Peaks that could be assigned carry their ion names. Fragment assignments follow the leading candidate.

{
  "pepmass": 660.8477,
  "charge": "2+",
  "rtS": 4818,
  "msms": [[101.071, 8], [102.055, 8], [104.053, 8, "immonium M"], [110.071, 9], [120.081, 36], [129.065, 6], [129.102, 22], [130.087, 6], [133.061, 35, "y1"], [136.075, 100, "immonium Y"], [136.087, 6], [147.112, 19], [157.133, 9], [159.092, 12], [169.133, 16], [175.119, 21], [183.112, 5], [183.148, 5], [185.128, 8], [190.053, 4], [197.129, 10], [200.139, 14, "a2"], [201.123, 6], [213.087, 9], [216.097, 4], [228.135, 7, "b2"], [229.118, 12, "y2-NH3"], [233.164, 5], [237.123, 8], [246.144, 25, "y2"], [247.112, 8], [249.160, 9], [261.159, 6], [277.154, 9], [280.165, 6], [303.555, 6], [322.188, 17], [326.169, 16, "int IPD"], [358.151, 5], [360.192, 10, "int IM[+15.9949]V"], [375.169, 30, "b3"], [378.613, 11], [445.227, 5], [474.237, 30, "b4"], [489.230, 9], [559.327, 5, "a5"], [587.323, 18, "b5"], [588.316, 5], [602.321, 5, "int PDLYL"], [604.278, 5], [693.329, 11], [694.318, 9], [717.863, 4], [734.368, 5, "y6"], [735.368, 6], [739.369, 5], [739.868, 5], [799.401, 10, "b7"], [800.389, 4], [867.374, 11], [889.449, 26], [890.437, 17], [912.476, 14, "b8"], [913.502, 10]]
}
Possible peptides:
  NIM[+15.9949]VIPDLYLN [high, 99%]
PTMs: oxidation on M3 | Chemical formula: C60H97N13O18S | Precursor error: +1.0 ppm | Share of listed intensity explained: 43% | Organism: Bos taurus | Observed mass: 1319.681 Da | Cleavage: one end was not made by the enzyme | Order not shown by the fragments: N1-I2, P6-D7

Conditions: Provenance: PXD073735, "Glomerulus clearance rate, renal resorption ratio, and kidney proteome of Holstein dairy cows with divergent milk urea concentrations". Sample from Bos taurus. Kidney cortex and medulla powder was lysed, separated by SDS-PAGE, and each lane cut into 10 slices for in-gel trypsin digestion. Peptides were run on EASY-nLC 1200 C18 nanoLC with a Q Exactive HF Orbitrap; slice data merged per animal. Experimental condition: strain: German Holstein; material: kidney cortex and medulla; medium: total mixed ration, 15% crude protein. The enzyme used for digestion was trypsin. Analysis was carried out on Q Exactive HF.